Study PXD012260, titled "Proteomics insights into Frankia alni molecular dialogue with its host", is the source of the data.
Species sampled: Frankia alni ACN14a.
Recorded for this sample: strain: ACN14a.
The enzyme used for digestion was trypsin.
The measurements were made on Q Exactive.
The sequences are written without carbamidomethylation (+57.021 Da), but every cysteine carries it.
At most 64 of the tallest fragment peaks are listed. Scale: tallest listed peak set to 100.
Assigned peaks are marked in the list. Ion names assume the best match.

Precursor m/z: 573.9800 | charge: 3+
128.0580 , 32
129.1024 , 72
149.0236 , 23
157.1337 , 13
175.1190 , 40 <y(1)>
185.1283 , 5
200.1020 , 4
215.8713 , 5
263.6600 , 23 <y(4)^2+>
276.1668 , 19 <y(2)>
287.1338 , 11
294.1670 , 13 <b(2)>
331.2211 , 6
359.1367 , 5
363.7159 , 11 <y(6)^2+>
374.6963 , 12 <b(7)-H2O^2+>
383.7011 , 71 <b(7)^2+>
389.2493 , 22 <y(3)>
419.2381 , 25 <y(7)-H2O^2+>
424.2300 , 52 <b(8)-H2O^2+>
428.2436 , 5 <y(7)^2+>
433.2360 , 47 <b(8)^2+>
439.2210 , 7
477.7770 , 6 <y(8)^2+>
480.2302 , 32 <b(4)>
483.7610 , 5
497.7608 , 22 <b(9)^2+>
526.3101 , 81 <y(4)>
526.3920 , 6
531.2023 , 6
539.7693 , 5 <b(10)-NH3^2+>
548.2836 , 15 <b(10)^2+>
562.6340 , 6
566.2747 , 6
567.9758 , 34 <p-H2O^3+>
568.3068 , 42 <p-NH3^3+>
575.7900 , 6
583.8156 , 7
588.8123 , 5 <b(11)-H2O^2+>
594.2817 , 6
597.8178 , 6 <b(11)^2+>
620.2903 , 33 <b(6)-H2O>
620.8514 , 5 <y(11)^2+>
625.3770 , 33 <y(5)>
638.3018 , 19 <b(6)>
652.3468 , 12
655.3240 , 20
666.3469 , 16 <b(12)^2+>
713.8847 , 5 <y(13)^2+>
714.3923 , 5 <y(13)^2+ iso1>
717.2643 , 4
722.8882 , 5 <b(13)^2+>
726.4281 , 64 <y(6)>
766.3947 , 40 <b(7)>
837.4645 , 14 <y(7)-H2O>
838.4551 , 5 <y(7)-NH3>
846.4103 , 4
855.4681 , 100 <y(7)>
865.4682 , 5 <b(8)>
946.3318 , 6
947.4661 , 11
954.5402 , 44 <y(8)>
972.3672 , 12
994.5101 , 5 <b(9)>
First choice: HRADGTKVETVHITR (almost certain)
PTMs: none
Monoisotopic mass: 1718.9176 Da
Precursor error: +0.3 ppm
Protein match: Glycosyl transferase (FRAAL6633, Q0RBD0)
Protein positions: 200-214
Order not fixed by the main ion series: H1-R2, A3-D4, G5-T6